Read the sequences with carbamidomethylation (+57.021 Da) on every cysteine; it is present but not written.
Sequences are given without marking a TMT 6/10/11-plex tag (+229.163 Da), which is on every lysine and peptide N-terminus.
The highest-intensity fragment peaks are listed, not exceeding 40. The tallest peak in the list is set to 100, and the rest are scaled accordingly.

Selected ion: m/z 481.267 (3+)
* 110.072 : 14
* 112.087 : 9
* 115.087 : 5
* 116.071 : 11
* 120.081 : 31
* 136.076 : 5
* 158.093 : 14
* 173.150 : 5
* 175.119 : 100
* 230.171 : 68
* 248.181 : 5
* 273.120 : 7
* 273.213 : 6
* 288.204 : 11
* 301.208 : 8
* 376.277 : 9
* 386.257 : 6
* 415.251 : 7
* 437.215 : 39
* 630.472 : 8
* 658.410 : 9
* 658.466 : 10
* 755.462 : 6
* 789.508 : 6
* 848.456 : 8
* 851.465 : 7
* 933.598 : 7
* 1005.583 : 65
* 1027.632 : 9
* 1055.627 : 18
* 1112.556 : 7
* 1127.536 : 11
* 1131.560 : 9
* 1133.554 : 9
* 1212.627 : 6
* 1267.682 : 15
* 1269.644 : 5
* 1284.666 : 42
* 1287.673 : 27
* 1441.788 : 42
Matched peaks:
| m/z | ion |
|---|---|
| 112.087 | imm(R-NH3) |
| 120.081 | imm(F) |
| 158.093 | y1-NH3 |
| 175.119 | y1 |
| 230.171 | tag ion |
| 273.120 | y2-NH3 |
| 273.213 | a1 |
| 301.208 | b1 |
| 437.215 | y3 |
| 630.472 | a2 |
| 658.466 | b2 |
| 789.508 | b3 |
| 1005.583 | b5 |
| 1267.682 | b7 |
| 1441.788 | prec |
Peptide call: AKMTDFDR
Confidence in the match: almost certain
PTMs: only the fixed ones
Theoretical neutral mass: 1440.7801 Da
Intensity explained: 62%
Bonds covered: 5 of 7
Protein: Large ribosomal subunit protein eL14 (RPL14, P50914)
Protein positions: 102-109
Taxon: Homo sapiens
Residues whose order the peaks leave open: T4-D5, F6-D7

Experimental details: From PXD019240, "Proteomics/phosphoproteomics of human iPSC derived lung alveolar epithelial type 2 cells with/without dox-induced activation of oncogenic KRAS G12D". The sample derives from Homo sapiens. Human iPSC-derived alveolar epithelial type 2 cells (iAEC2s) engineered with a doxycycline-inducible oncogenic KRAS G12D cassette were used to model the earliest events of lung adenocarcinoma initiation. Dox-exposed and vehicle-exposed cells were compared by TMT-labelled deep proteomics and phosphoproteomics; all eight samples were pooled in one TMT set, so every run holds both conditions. Sample details: strain: iPSC line with NKX2-1 GFP and SFTPC tdTomato reporters; material: iPSC-derived alveolar epithelial type 2 cells; genotype: doxycycline-inducible KRAS G12D in AAVS1; extract: whole proteome; tmt mix: doxycycline vs vehicle. The proteins underwent trypsin digestion. The instrument was Q Exactive HF-X. Note that fragments of known charge are reported as if singly charged.